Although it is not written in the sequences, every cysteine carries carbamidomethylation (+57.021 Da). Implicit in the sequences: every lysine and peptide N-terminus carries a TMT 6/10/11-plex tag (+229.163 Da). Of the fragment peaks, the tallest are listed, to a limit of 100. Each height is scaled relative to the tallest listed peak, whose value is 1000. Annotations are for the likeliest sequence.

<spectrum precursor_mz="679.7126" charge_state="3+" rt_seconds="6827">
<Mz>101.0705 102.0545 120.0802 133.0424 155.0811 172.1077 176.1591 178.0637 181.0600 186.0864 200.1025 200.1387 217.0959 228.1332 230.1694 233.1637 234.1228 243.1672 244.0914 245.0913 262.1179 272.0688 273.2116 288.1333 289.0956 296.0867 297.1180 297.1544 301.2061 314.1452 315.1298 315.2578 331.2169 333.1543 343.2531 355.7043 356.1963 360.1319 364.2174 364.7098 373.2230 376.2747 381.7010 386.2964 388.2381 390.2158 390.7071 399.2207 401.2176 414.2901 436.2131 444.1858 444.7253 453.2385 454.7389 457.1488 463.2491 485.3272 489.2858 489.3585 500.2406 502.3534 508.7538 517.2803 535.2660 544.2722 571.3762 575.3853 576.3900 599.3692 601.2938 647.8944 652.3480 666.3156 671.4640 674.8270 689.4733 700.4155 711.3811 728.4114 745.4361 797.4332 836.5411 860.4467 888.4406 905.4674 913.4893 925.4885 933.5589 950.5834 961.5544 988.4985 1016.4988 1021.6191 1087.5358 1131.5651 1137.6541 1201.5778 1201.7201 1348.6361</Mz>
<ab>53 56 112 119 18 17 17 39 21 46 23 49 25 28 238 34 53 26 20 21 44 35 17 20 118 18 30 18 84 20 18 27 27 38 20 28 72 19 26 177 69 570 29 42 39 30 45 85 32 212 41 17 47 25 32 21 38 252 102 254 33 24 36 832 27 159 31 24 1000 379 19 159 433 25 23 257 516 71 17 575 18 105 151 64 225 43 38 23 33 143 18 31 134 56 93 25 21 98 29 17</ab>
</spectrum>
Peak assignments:
ion	m/z
y3	576.39
b5	728.41
y1	376.27
y4	689.47
b4	599.37
y2	489.36
b3	485.33
cleaved tag	230.17
b6	888.44
b2	414.29
y5	836.54
y6	950.58
b7	1016.50
imm. C(cam)	133.04
internal CQ	289.10
imm. F	120.08
b9	1201.58
b8	1087.54
b1	301.21
a5	700.42
y13-17^2	860.45
y7	1021.62
imm. E	102.05
internal NF-28	234.12
imm. Q	101.07
internal AN	186.09
internal NF	262.12
a2	386.30
internal ANF	333.15
y6-17	933.56
a7	988.50
a4	571.38
internal ANE-18	297.12
y4-18	671.46
internal QA	200.10
internal NE	244.09
internal QAN	314.15
internal CQA	360.13
internal ANE	315.13
b5-17	711.38
internal QA-28	172.11
b10	1348.64
a1	273.21
Plausible peptides: {"AIANECQANFISIK": 0.99}
Mods: only the fixed ones; Formula: C84[13C]8H151N21[15N]2O26S; Precursor error: +1.4 ppm; Explained intensity: 62%; Bonds covered: 13 of 13; Protein match: Transitional endoplasmic reticulum ATPase (VCP, A0ABI7XMA1); Residues: 530-543; Organism: Felis catus; Neutral mass: 2036.116 Da; Order taken from the database: none

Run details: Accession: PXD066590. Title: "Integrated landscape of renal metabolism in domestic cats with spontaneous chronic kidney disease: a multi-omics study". Taxon: Felis catus. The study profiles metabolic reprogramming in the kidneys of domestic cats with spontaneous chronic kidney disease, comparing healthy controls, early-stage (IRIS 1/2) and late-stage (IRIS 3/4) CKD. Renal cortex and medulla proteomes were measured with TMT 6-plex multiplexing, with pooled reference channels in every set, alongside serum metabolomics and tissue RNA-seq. Sample conditions: material: kidney cortex. Proteins were subjected to digestion with trypsin. Mass spectrometer: Orbitrap Fusion Lumos.